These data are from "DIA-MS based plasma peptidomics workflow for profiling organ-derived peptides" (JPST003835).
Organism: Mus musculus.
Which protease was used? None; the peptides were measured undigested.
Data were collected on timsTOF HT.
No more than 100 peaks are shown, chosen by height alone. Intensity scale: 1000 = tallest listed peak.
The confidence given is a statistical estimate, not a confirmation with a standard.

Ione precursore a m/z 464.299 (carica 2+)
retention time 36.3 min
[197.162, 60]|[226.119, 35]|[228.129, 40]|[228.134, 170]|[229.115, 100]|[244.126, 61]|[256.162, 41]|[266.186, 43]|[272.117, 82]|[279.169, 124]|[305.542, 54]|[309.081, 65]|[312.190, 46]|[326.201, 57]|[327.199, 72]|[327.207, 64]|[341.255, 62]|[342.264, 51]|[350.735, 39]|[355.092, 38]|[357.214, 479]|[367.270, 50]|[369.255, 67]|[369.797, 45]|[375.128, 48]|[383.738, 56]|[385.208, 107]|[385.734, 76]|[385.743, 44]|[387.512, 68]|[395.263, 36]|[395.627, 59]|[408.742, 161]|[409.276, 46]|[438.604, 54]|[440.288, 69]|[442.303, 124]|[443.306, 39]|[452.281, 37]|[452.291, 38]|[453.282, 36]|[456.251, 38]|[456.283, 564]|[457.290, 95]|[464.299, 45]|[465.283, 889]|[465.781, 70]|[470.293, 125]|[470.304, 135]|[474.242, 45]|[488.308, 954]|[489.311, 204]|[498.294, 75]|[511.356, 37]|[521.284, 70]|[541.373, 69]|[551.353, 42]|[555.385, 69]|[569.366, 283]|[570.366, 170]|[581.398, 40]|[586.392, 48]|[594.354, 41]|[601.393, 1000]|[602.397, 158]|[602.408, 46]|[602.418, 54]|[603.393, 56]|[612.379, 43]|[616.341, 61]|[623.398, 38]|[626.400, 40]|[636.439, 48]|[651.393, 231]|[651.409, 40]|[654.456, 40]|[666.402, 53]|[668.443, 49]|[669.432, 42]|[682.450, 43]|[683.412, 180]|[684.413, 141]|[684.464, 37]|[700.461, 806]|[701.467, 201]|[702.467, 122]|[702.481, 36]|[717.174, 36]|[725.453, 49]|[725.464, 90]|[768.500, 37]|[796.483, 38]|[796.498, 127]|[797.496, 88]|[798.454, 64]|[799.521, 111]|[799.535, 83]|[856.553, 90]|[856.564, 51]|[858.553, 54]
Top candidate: AGVVLKDLL, probability 98%
Modifications: none
Formula: C43H78N10O12
Calculated monoisotopic mass: 926.5801 Da
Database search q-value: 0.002
Protein: Thyroid hormone receptor interactor 11 (Trip11, B2RY51)
Residues: 1966-1974
Taxon: Mus musculus
Stretches of unproven order: K6-D7
Peak labels:
488.308 → y4
601.393 → y5
700.461 → y6
350.735 → y6²⁺
799.535 → y7
856.553 → y8
228.134 → b3
327.199 → b4
440.288 → b5
683.412 → b7
796.498 → b8
470.293 → y4-H2O
682.450 → y6-H2O
551.353 → b6-NH3
768.500 → a8
464.299 → p²⁺
341.255 → internal VLK
357.214 → internal LKD
456.283 → internal VLKD
457.290 → internal VLKD iso1
489.311 → y4 iso1
602.397 → y5 iso1
684.413 → b7 iso1
701.467 → y6 iso1
702.467 → y6 iso2
797.496 → b8 iso1